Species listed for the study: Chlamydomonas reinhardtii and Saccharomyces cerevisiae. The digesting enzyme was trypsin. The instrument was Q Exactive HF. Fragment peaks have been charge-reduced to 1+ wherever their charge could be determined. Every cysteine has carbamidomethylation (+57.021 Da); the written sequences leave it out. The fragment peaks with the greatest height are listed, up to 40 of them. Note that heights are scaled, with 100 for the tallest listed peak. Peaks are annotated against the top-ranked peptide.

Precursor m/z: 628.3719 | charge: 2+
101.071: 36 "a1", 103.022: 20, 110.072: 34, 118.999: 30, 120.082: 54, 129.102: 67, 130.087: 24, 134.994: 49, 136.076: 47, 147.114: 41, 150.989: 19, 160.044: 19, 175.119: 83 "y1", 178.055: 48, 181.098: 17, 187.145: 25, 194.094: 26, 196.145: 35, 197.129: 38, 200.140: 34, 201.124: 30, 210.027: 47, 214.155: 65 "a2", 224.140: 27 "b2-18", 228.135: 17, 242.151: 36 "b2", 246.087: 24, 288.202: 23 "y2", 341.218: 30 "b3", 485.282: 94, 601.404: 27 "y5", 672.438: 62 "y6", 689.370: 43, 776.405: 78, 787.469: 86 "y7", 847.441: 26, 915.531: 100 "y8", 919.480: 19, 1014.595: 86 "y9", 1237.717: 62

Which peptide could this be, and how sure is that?
1. QLVQDASLLLR - 0.99

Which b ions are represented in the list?
b2 and b3.

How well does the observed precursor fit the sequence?
The theoretical value, m/z 628.3721, yields a relative error of -0.3 ppm.

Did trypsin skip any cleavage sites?
No site was missed.